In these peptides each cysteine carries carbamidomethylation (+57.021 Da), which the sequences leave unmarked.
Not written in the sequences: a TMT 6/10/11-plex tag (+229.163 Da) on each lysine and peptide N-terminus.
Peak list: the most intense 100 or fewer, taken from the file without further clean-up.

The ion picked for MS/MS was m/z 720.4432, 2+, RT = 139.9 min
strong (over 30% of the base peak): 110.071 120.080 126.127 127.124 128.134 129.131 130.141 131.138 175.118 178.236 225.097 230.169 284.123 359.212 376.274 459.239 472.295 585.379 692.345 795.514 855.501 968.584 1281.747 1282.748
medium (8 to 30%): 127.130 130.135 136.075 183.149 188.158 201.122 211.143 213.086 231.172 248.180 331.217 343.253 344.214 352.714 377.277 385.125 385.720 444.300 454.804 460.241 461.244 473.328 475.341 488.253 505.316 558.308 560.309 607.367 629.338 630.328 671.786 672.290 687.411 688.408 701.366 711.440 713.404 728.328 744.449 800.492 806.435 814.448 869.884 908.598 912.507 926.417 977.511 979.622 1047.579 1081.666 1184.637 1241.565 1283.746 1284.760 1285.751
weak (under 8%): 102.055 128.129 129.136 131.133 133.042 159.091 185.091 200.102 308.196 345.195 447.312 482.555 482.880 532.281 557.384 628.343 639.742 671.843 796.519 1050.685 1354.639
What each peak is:
175.118: y1+ +R
461.244: y5+
532.281: y6+ +A
855.501: y9+ +PLL
968.584: y10+ +L
1081.666: y11+ +I
359.212: b1+ +E
472.295: b2+ +I
585.379: b3+ +L
795.514: b5+ +PL
908.598: b6+ +L
628.343: y7-NH3+
331.217: a1+
444.300: a2+
557.384: a3+
711.440: precursor-H2O++
200.102: internal-AAG
102.055: Imm-E
230.169: tag ion
126.127: reporter
127.124: reporter
127.130: reporter
128.129: reporter
128.134: reporter
129.131: reporter
129.136: reporter
130.135: reporter
130.141: reporter
131.133: reporter
131.138: reporter
231.172: tag ion iso1
796.519: b5+ iso1
Likeliest peptide: EILPLLAAAGSR, probability 0.99
Modified residues: only the fixed ones | Molecular formula: C62[13C]4H115N16[15N]O18 | Precursor error: +0.6 ppm | Explained intensity: 49% | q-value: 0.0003 | Observed mass: 1438.872 Da

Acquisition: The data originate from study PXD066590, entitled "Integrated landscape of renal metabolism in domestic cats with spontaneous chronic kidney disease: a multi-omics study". Origin (species): Felis catus. Sample details: material: kidney cortex. Proteolysis: trypsin. Mass spectrometer: Orbitrap Fusion Lumos.